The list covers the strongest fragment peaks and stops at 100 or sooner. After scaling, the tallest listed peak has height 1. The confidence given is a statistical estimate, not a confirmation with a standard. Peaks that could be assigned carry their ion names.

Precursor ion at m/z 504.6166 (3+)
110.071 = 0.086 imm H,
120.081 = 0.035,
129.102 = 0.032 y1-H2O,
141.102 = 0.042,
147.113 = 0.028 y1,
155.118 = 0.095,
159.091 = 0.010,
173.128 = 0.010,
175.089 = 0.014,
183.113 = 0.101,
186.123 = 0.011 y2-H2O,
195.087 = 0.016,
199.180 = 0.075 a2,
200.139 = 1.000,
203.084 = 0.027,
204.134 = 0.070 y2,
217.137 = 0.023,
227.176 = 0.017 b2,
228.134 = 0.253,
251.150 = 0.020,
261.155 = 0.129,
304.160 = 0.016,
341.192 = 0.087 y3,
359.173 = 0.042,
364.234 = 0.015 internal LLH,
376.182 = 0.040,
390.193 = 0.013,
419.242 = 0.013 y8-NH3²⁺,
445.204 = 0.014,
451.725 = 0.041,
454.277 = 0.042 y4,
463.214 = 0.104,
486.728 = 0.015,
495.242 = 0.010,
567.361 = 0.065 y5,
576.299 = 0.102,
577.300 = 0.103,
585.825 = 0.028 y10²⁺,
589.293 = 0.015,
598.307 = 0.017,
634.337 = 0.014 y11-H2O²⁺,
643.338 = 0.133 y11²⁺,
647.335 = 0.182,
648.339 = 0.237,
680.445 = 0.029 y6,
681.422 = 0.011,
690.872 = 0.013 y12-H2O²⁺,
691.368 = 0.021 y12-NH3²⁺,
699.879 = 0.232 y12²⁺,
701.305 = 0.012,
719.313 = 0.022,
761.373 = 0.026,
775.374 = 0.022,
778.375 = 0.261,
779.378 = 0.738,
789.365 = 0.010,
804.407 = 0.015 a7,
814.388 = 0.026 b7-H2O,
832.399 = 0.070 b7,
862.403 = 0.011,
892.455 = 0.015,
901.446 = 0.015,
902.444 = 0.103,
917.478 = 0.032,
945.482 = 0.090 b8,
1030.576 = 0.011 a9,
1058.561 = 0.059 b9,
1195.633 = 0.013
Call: ILDRC(+57.02)SSILLHGK
Confidence: almost certain, 99%
Modifications: carbamidomethylation on C5 | Formula: C65H114N20O19S | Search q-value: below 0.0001 | Neutral mass: 1510.828 Da
Apparently also in the isolation window: NIMALSDGGK [z=2] - b2 = 228.134, y3 = 261.155, b3 = 359.173, y4 = 376.182, y5 = 463.214, y6 = 576.299, y7 = 647.335, y8 = 778.375

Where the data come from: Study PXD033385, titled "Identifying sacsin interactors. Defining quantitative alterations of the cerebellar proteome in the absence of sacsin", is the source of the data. Organisms in this study: Homo sapiens and Mus musculus. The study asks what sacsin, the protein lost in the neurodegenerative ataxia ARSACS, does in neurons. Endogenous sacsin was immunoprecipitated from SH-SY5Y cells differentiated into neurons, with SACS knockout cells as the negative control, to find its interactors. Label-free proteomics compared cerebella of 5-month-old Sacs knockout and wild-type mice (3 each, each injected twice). Conditions of this sample: strain: C57BL/6; material: cerebellum; genotype: wild type; extract: whole tissue lysate (8 M urea); method: Orbitrap Exploris 480. Digestion was done with trypsin. Fragmentation used: HCD.